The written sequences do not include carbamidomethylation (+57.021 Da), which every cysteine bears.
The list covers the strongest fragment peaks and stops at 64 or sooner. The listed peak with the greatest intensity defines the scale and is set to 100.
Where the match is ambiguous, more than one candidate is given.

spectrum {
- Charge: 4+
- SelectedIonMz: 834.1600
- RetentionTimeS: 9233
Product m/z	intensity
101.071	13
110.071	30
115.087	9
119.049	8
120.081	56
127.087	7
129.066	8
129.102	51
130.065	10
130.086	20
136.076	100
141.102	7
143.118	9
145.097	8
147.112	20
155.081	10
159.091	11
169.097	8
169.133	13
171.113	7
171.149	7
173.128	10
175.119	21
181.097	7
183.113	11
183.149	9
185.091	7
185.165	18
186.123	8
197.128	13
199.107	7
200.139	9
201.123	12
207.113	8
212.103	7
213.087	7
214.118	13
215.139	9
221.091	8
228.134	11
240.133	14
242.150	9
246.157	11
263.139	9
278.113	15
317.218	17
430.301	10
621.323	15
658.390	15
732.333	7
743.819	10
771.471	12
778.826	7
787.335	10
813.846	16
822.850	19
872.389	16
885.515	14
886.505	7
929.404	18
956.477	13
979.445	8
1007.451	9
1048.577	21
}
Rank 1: YGYNAGEATHHAVDSAVNVGVTAYNINNIGIK via the M+1 peak - tentative; else YGYNAGEATHHAVDSAVN[Deamidated]VGVTAYNINNIGIK - speculative
Protein match: Spartin (SPART, Q8N0X7)
Precursor neutral mass: 3332.611 Da (M+1 peak)
Peak identities under the best match:
101.071 → internal AG-CO
110.071 → immonium H
129.066 → internal AG
129.102 → y1-H2O
130.086 → y1-NH3
136.076 → immonium Y
143.118 → internal AV-CO
147.112 → y1
171.113 → internal AV
173.128 → internal VT-CO
183.113 → internal VT-H2O
186.123 → internal VN-CO
200.139 → internal NI-CO
201.123 → internal VT
214.118 → internal VN
221.091 → b2
228.134 → internal NI
278.113 → internal YN
317.218 → y3
430.301 → y4
658.390 → y6
743.819 → b14++
771.471 → y7
778.826 → b15-NH3++
787.335 → b15++
813.846 → b16-H2O++
822.850 → b16++
872.389 → b17++
885.515 → y8
929.404 → b18++
1007.451 → b20++
1048.577 → y9

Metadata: The specimen is from Homo sapiens. Sample conditions: strain: HUVEC (primary human umbilical vein endothelial cells); material: endothelial cells; treatment: interleukin 1-beta; extract: cytoplasmic fraction; method: Q Exactive, data-dependent acquisition, label-free. Digest: trypsin. These are HCD spectra.